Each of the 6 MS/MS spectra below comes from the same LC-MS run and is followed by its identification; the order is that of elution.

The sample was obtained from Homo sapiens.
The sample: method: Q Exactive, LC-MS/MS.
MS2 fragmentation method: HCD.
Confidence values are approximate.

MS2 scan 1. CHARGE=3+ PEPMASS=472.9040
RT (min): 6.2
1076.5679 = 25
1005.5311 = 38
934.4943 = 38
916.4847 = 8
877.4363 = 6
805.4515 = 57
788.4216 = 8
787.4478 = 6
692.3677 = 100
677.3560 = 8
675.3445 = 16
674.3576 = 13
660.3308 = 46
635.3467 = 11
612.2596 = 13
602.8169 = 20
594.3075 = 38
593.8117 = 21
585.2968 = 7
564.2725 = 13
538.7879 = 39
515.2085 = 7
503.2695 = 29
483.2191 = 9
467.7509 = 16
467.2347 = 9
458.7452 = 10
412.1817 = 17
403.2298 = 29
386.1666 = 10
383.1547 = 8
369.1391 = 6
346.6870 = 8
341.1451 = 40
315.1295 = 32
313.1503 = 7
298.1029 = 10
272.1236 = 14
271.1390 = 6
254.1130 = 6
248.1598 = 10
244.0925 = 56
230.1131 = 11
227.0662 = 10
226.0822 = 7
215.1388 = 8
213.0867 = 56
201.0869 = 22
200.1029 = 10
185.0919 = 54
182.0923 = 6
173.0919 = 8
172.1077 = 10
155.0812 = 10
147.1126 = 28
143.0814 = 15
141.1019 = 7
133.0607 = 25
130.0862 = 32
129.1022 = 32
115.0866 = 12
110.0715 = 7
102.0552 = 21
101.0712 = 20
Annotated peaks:
101.0712  imm Q
102.0552  imm E
115.0866  internal AA-CO
129.1022  y1-H2O
130.0862  y1-NH3
143.0814  internal AA
147.1126  y1
172.1077  internal QA-CO
173.0919  internal AE-CO
185.0919  a2
200.1029  internal QA
201.0869  internal AE
213.0867  b2
244.0925  internal DQ
248.1598  y2
254.1130  internal AAE-H2O
271.1390  internal QAA
272.1236  internal AAE
313.1503  a3
315.1295  internal DQA
341.1451  b3
346.6870  y7++
386.1666  internal DQAA
403.2298  y8++
412.1817  b4
458.7452  y9-H2O++
467.2347  precursor-NH3+++
467.7509  y9++
483.2191  b5
503.2695  y10++
538.7879  y11++
593.8117  y12-H2O++
594.3075  y12-NH3++
602.8169  y12++
612.2596  b6
635.3467  y6
660.3308  y13++
674.3576  y7-H2O
675.3445  y7-NH3
692.3677  y7
787.4478  y8-H2O
788.4216  y8-NH3
805.4515  y8
916.4847  y9-H2O
934.4943  y9
1005.5311  y10
1076.5679  y11
Matches:
1. PDQAAEIGSRGSTK	highly likely, 90%
Backbone bonds with an ion: 10 of 13

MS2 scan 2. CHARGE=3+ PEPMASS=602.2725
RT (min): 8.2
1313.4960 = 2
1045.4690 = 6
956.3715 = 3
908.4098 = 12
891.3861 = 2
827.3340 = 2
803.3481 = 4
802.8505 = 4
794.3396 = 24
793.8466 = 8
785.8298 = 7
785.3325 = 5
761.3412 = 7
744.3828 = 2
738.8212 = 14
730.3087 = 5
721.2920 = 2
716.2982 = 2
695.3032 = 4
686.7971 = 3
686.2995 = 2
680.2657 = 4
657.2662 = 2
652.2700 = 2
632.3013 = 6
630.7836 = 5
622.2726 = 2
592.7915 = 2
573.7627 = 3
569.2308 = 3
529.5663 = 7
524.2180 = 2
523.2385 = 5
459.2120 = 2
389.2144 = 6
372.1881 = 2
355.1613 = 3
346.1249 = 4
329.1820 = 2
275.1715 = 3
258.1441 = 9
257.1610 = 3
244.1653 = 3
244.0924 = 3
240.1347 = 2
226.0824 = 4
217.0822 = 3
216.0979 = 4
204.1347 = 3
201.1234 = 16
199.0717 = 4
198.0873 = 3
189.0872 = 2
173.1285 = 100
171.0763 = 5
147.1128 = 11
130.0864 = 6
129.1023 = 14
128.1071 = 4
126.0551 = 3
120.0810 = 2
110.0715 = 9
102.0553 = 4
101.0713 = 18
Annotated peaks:
101.0713  imm Q
102.0553  imm E
110.0715  imm H
120.0810  imm F
129.1023  y1-H2O
130.0864  y1-NH3
147.1128  y1
173.1285  a2
189.0872  internal SE-CO
198.0873  internal QS-H2O
199.0717  internal SE-H2O
201.1234  b2
216.0979  internal QS
217.0822  internal SE
226.0824  internal EN-H2O
244.0924  internal EN
257.1610  y2-H2O
258.1441  y2-NH3
275.1715  y2
329.1820  b3
372.1881  y3-NH3
389.2144  y3
523.2385  y8++
573.7627  y9++
622.2726  y10-NH3++
630.7836  y10++
632.3013  y5
686.2995  y11-H2O++
686.7971  y11-NH3++
695.3032  y11++
730.3087  y12-NH3++
738.8212  y12++
761.3412  y6
793.8466  y13-H2O++
794.3396  y13-NH3++
802.8505  y13++
803.3481  y13++ iso1
891.3861  y7-NH3
908.4098  y7
1045.4690  y8
Matches:
1. SLQSENTHFENENQK	almost certain, 99%
Backbone bonds with an ion: 12 of 14

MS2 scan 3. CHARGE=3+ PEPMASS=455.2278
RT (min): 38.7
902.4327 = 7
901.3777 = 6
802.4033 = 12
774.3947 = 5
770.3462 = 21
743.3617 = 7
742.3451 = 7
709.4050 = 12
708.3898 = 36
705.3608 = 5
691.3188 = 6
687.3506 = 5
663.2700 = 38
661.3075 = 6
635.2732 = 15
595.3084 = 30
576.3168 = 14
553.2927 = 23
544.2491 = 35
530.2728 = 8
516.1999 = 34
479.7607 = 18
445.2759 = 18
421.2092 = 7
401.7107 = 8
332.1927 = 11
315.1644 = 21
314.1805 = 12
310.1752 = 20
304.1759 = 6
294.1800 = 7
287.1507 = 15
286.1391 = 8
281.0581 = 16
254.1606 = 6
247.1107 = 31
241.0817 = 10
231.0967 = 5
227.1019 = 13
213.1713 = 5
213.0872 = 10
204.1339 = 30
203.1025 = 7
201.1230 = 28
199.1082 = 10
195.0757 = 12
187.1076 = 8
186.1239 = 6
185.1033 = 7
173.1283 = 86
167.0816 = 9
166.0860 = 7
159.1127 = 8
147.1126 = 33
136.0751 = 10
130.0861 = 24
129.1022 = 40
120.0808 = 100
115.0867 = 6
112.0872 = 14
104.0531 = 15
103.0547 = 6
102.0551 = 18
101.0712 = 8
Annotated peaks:
101.0712  imm Q
102.0551  a1
104.0531  imm M
112.0872  imm R-NH3
120.0808  imm F
129.1022  y1-H2O
130.0861  y1-NH3
147.1126  y1
186.1239  y2-H2O
187.1076  y2-NH3
199.1082  internal PE-CO
204.1339  y2
227.1019  internal PE
231.0967  a2
241.0817  b2-H2O
254.1606  internal RP
304.1759  internal FR
314.1805  y3-H2O
315.1644  y3-NH3
332.1927  y3
401.7107  y7++
445.2759  y4
479.7607  y8++
530.2728  internal EFRP
544.2491  b4-H2O
553.2927  y9++
576.3168  y5
687.3506  y6-H2O
705.3608  y6
770.3462  b6-H2O
901.3777  b7-H2O
Matches:
1. EEFRPEMLQGK	almost certain, 99%
Backbone bonds with an ion: 9 of 10

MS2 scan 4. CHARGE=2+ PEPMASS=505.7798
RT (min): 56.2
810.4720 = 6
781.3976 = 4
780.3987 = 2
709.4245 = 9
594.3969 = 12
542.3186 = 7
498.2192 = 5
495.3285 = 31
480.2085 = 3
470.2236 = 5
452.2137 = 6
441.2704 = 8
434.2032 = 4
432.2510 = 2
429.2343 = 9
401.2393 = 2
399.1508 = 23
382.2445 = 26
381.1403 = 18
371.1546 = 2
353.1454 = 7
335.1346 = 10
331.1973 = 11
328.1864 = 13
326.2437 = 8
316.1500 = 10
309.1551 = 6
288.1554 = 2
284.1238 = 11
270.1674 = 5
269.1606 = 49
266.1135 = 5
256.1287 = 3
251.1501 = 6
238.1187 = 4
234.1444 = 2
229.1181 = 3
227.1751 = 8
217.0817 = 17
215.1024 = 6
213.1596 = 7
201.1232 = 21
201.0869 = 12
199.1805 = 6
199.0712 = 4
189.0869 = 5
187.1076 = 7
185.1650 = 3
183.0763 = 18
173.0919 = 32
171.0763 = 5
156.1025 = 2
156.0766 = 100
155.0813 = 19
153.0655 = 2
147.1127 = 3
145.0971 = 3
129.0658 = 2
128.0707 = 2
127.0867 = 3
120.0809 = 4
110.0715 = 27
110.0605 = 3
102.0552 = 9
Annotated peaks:
102.0552  a1
110.0715  imm H
156.0766  y1
173.0919  a2
183.0763  b2-H2O
185.1650  internal VI-CO
187.1076  internal DV-CO
189.0869  internal TD-CO
199.0712  internal TD-H2O
199.1805  internal II-CO
201.0869  b2
213.1596  internal VI
215.1024  internal DV
217.0817  internal TD
227.1751  internal II
251.1501  y2-H2O
269.1606  y2
284.1238  b3-H2O
316.1500  internal TDV
326.2437  internal VII
328.1864  internal DVI
382.2445  y3
399.1508  b4-H2O
429.2343  internal TDVI
432.2510  y8-H2O++
441.2704  internal DVII
495.3285  y4
498.2192  b5-H2O
594.3969  y5
709.4245  y6
810.4720  y7
Matches:
1. EATDVIIIH	almost certain, 99%
Backbone bonds with an ion: 7 of 8

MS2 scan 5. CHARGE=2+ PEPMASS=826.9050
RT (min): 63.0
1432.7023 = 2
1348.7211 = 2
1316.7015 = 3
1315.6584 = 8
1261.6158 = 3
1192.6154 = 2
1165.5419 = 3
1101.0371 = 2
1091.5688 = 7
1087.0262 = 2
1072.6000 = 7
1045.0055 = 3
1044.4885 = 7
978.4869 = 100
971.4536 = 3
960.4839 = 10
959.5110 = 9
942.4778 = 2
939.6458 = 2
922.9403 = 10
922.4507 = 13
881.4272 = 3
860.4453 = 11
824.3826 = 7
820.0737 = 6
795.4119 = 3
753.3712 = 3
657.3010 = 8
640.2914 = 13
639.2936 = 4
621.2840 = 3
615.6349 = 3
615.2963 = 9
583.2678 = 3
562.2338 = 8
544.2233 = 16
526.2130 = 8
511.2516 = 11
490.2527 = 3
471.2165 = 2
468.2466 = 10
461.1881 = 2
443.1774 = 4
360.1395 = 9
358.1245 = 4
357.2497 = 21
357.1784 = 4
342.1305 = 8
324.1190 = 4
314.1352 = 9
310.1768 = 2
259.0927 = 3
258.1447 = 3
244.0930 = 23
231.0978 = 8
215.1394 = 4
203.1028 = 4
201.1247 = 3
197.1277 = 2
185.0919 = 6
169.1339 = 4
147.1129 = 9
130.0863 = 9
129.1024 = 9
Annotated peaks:
129.1024  y1-H2O
130.0863  y1-NH3
147.1129  y1
185.0919  b2-H2O
197.1277  internal TI-H2O
203.1028  b2
215.1394  internal TI
231.0978  internal TE
259.0927  internal EE
310.1768  y2
314.1352  b3-H2O
342.1305  internal TEE-H2O
357.1784  internal ALGN(deam)
360.1395  internal TEE
443.1774  b4-H2O
461.1881  b4
468.2466  y4
511.2516  internal PGALGN(deam)
544.2233  b5-H2O
562.2338  b5
583.2678  y5
640.2914  y6
657.3010  b6-H2O
753.3712  y7
881.4272  y9
960.4839  y10-H2O
978.4869  y10
1091.5688  y11
1192.6154  y12
1432.7023  y14-H2O
Matches:
1. TTEETIPGALGN(deam)GTYK	almost certain, 99%
Backbone bonds with an ion: 11 of 15

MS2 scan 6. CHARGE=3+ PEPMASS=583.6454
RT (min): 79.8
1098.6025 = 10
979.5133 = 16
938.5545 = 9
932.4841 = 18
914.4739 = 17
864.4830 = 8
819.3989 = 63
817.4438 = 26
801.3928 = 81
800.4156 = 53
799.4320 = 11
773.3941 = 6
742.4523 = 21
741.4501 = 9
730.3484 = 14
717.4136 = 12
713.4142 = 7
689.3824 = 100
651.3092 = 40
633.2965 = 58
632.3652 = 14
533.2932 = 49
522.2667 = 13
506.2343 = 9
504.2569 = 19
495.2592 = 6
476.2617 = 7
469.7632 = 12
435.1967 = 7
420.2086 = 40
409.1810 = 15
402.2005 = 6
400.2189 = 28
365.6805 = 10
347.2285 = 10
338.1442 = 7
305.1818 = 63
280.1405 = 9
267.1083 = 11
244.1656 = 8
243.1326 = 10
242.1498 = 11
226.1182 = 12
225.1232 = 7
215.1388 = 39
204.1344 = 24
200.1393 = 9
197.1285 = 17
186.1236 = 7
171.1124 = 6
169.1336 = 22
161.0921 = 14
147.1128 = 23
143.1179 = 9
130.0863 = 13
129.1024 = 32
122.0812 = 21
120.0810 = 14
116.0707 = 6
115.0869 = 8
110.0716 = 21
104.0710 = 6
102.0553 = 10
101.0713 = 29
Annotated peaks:
101.0713  imm Q
102.0553  a1
110.0716  imm H
129.1024  y1-H2O
130.0863  y1-NH3
147.1128  y1
186.1236  y2-H2O
204.1344  y2
215.1388  a2
225.1232  b2-H2O
242.1498  internal IQ
243.1326  b2
267.1083  internal HE
280.1405  internal AAH
305.1818  y3
338.1442  internal AHE
365.6805  b7-H2O++
400.2189  y8-H2O++
402.2005  y4-H2O
409.1810  internal AAHE
420.2086  y4
435.1967  internal AHEP
504.2569  b5-H2O
522.2667  b5
533.2932  y5
632.3652  y6
633.2965  b6-H2O
651.3092  b6
689.3824  y7
730.3484  b7-H2O
773.3941  b15++
799.4320  y8-H2O
800.4156  y8-NH3
801.3928  b8-H2O
817.4438  y8
819.3989  b8
914.4739  b9-H2O
932.4841  b9
Matches:
1. ELAAHEPAIQGVLDTGK	almost certain, 99%
Backbone bonds with an ion: 12 of 16